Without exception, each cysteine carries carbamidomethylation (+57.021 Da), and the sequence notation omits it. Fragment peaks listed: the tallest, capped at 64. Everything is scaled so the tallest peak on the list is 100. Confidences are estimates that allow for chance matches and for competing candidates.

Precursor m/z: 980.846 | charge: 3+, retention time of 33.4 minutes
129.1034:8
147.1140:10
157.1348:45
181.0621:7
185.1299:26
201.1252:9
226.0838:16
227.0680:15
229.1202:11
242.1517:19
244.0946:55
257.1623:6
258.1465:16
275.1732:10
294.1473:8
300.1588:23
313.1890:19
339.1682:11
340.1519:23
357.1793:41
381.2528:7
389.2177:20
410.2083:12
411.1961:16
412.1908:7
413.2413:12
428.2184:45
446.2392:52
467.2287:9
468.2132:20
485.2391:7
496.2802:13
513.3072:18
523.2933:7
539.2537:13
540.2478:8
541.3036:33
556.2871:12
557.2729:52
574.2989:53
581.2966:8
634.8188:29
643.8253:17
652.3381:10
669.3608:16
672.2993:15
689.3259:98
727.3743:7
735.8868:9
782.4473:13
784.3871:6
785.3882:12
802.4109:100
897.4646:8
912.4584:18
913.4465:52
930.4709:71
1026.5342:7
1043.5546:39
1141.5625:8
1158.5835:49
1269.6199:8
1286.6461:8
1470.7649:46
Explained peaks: 147.1140 (y(1)), 275.1732 (y(2)), 389.2177 (y(3)), 446.2392 (y(4)), 574.2989 (y(5)), 689.3259 (y(6)), 802.4109 (y(7)), 930.4709 (y(8)), 1043.5546 (y(9)), 1158.5835 (y(10)), 1286.6461 (y(11)), 643.8253 (y(11)(2+)), 129.1034 (y(1)-H2O), 257.1623 (y(2)-H2O), 258.1465 (y(2)-NH3), 557.2729 (y(5)-NH3), 672.2993 (y(6)-NH3), 785.3882 (y(7)-NH3), 912.4584 (y(8)-H2O), 913.4465 (y(8)-NH3), 1026.5342 (y(9)-NH3), 1141.5625 (y(10)-NH3), 1269.6199 (y(11)-NH3), 634.8188 (y(11)-H2O(2+)), 157.1348 (int AL-CO), 185.1299 (int AL), 201.1252 (int LD-CO), 229.1202 (int LD), 242.1517 (int LQ), 244.0946 (int QD), 300.1588 (int ALD), 313.1890 (int ALQ), 357.1793 (int LQD), 428.2184 (int ALQD), 485.2391 (int QDLQ)
Possible identities:
#1 (+42.01)-ATNALDEKSKLEKALQDLQLDQGNQK, 0.90
Formula: C124H210N36O46
Calculated monoisotopic mass: 2939.5200 Da
Intensity explained: 73%
Backbone bonds with an ion: 11 of 25
Organism: Homo sapiens
Precursor neutral mass: 2939.516 Da
Residues whose order the peaks leave open: A1-L15

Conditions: The sample under study is from Homo sapiens. Fragmentation was done with HCD.